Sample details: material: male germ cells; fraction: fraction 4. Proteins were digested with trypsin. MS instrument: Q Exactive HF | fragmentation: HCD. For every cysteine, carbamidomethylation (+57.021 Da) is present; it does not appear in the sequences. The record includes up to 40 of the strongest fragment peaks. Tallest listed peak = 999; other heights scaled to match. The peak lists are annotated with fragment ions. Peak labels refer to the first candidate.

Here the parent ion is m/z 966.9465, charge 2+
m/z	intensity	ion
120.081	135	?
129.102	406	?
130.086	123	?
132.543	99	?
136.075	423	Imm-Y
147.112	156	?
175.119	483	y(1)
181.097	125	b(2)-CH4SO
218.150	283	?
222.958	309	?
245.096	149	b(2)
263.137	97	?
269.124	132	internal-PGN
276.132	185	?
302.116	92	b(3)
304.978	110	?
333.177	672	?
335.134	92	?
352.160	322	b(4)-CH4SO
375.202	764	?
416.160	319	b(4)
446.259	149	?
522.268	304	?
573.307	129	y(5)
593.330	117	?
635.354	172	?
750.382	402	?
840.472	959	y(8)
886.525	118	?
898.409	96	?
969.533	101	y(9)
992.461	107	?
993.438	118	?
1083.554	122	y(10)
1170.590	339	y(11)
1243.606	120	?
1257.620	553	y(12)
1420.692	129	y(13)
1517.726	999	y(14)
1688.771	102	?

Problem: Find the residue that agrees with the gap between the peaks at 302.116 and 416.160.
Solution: Between the peaks lies a gap of 114.044, matching asparagine (N), for which the residue mass is 114.043.

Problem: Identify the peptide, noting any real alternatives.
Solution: {"M[Oxidation]PGNPYSSNEPGIGPLMR": 0.98}

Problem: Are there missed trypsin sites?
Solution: No site was missed.